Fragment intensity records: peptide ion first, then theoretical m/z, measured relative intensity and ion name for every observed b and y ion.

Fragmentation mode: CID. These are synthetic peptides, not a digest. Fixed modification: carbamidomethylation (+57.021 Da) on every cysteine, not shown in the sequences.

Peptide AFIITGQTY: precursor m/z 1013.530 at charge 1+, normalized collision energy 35
283.129 1 y2
332.197 73 b3
411.187 23 y3
445.281 99 b4
468.209 10 y4
546.329 249 b5
569.257 305 y5
603.350 134 b6
682.341 253 y6
731.409 532 b7
795.425 96 y7
832.456 999 b8
942.493 4 y8

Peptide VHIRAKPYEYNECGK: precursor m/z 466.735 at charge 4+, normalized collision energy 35
147.113 49 y1
169.445 17 b4^3+
182.586 10 y3^2+
193.124 32 b5^3+
204.134 75 y2
237.135 289 b2
247.107 29 y4^2+
253.664 26 b4^2+
268.173 11 b7^3+
350.219 199 b3
353.230 69 b6^2+
364.165 329 y3
365.542 172 b9^3+
385.661 116 y6^2+
419.896 274 b10^3+
450.182 90 y7^2+
453.540 107 y11^3+
457.910 999 b11^3+
483.288 50 b8^2+
493.208 503 y4
500.925 72 b12^3+
505.573 80 y12^3+
543.268 420 y13^3+
547.809 390 b9^2+
577.357 74 b5
580.240 72 y9^2+
588.954 399 y14^3+
607.250 631 y5
629.341 194 b10^2+
644.287 28 y10^2+
679.806 4 y11^2+
686.362 150 b11^2+
705.452 36 b6
750.883 78 b12^2+
757.856 10 y12^2+
770.314 139 y6
802.505 6 b7
859.409 7 b14^2+
899.356 18 y7
1094.611 3 b9

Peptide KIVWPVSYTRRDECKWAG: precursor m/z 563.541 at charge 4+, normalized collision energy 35
171.131 27 b3^2+
231.129 10 y4^2+
242.186 62 b2
264.171 3 b4^2+
311.144 9 y5^2+
312.697 17 b5^2+
333.156 22 y3
341.156 375 y8^3+
341.255 375 b3
362.231 12 b6^2+
393.189 32 y9^3+
461.251 28 y4
462.938 29 b11^3+
481.226 34 y11^3+
487.279 64 b8^2+
501.281 82 b12^3+
510.237 81 y12^3+
511.230 85 y8^2+
527.334 86 b4
537.803 256 b9^2+
543.260 101 y13^3+
575.611 440 y14^3+
589.280 19 y9^2+
597.638 11 b14^3+
621.281 36 y5
624.387 27 b5
637.637 654 y15^3+
640.337 155 b15^3+
693.904 52 b11^2+
702.363 74 b16^3+
721.336 51 y11^2+
723.455 36 b6
726.042 56 b17^3+
750.324 133 y6
751.417 136 b12^2+
764.852 98 y12^2+
810.487 16 b7
814.386 35 y13^2+
862.912 999 y14^2+
865.351 45 y7
955.952 318 y15^2+
960.001 4 b15^2+
973.551 1 b8
1177.553 1 y9

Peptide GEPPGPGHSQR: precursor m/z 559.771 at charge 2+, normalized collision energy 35
175.119 3 y1
284.124 9 b3
369.686 16 y7^2+
390.210 6 y3
438.198 17 b5
466.738 999 y9^2+
472.715 2 b10^2+
531.260 4 y10^2+
535.251 18 b6
681.343 11 y6
738.364 20 y7
835.417 20 y8
932.470 6 y9
944.422 7 b10

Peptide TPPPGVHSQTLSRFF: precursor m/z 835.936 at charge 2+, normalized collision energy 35
296.160 4 b3
313.155 4 y2
343.685 1 b7^2+
387.201 1 b8^2+
393.213 1 b4
450.235 1 b5
451.230 7 b9^2+
469.256 5 y3
493.259 1 y8^2+
549.303 8 b6
556.288 14 y4
558.296 3 b11^2+
561.788 4 y9^2+
601.812 3 b12^2+
611.322 3 y10^2+
639.833 16 y11^2+
669.372 6 y5
679.862 26 b13^2+
686.362 9 b7
688.359 36 y12^2+
736.886 999 y13^2+
753.397 76 b14^2+
770.420 10 y6
773.394 22 b8
785.412 124 y14^2+
898.478 6 y7
901.453 6 b9
985.510 27 y8
1002.500 7 b10
1115.584 6 b11
1122.569 37 y9
1202.616 3 b12
1221.637 8 y10
1278.659 4 y11
1358.718 2 b13
1375.712 45 y12
1472.765 64 y13

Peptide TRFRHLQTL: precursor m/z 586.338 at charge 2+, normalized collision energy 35
233.150 111 y2
258.156 121 b2
281.166 13 b4^2+
349.696 75 b5^2+
361.208 220 y3
384.230 195 y6^2+
405.224 32 b3
406.238 337 b6^2+
457.764 95 y7^2+
470.267 415 b7^2+
474.292 55 y4
520.791 999 b8^2+
535.815 199 y8^2+
561.326 520 b4
611.351 564 y5
698.385 29 b5
767.452 155 y6
811.469 29 b6
914.521 518 y7
939.527 5 b7
1040.575 4 b8

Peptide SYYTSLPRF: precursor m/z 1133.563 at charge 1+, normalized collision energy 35
322.187 8 y2
414.166 37 b3
419.240 331 y3
515.214 273 b4
532.324 258 y4
602.246 149 b5
619.356 162 y5
715.330 141 b6
720.404 104 y6
812.383 46 b7
883.467 200 y7
968.484 999 b8
1046.531 58 y8

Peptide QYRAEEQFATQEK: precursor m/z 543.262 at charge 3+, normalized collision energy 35
147.113 1 y1
253.134 9 y4^2+
260.137 10 b4^2+
276.155 64 y2
288.653 31 y5^2+
292.129 11 b2
324.659 15 b5^2+
362.187 232 y6^2+
389.180 157 b6^2+
404.214 89 y3
426.217 122 y7^2+
448.230 19 b3
453.209 302 b7^2+
490.738 56 y8^2+
505.262 589 y4
526.743 282 b8^2+
555.259 8 y9^2+
562.262 111 b9^2+
576.299 999 y5
590.778 11 y10^2+
612.786 59 b10^2+
648.310 46 b5
668.828 106 y11^2+
676.815 42 b11^2+
723.367 980 y6
741.336 180 b12^2+
750.360 64 y12^2+
777.353 135 b6
851.426 114 y7
905.411 101 b7
980.468 27 y8
1052.480 10 b8
1109.511 2 y9
1123.517 3 b9
1180.548 2 y10
1224.564 2 b10
1336.649 1 y11
1352.623 1 b11

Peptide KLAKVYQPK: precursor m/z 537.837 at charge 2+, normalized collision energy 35
221.163 43 b4^2+
242.186 93 b2
244.166 474 y2
268.147 11 y4^2+
313.223 82 b3
372.224 77 y3
381.729 58 y6^2+
416.258 77 b7^2+
417.248 175 y7^2+
441.318 249 b4
464.784 303 b8^2+
473.790 999 y8^2+
634.356 789 y5
703.450 127 b6
762.451 331 y6
831.509 718 b7
833.488 773 y7
928.561 65 b8
946.572 549 y8

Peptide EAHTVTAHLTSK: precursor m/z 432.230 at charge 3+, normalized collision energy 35
147.113 107 y1
168.100 1 y3^2+
201.087 98 b2
220.100 3 b4^2+
224.642 24 y4^2+
234.145 106 y2
269.635 3 b5^2+
293.171 940 y5^2+
320.158 541 b6^2+
328.690 155 y6^2+
335.193 394 y3
338.146 203 b3
355.677 23 b7^2+
379.214 630 y7^2+
424.206 77 b8^2+
428.748 100 y8^2+
439.194 32 b4
448.277 961 y4
479.272 999 y9^2+
480.749 104 b9^2+
531.272 49 b10^2+
547.801 811 y10^2+
574.788 833 b11^2+
583.320 100 y11^2+
585.336 372 y5
639.310 19 b6
656.373 209 y6
710.347 62 b7
757.420 251 y7
847.406 5 b8
856.489 20 y8
957.536 8 y9
960.490 1 b9